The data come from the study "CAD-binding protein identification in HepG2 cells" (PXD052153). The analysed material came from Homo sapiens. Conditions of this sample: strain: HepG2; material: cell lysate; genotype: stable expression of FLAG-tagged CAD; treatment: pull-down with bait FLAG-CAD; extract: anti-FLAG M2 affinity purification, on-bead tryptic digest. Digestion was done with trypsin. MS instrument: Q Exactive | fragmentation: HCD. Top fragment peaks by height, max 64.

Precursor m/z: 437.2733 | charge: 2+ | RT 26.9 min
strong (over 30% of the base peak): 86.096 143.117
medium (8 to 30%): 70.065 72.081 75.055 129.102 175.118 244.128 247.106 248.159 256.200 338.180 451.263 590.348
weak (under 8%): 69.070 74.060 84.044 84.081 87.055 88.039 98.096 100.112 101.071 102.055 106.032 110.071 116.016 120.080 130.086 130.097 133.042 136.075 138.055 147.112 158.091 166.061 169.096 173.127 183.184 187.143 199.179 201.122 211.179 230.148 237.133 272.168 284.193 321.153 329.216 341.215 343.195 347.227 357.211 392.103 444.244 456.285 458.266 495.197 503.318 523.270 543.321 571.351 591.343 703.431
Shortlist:
1) [Carbamidomethyl]-ILSGVVTK (0.90)
Elemental formula: C39H72N10O12 | Matched intensity: 65% | Cleavages seen: 6 of 7 | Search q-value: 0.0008 | Organism: Homo sapiens | Observed mass: 872.532 Da | Residues the ladder does not order: G4-V5
Peak identities: 147.112 = y1 | 248.159 = y2 | 347.227 = y3 | 503.318 = y5 | 590.348 = y6 | 703.431 = y7 | 284.193 = b2 | 129.102 = y1-18 | 130.086 = y1-17 | 230.148 = y2-18 | 329.216 = y3-18 | 143.117 = a1 | 256.200 = a2 | 173.127 = int(LS-28) | 201.122 = int(LS) | 244.128 = int(SGV) | 343.195 = int(SGVV) | 357.211 = int(LSGV) | 72.081 = Imm-V | 74.060 = Imm-T | 84.081 = Imm-K-17 | 86.096 = Imm-L/I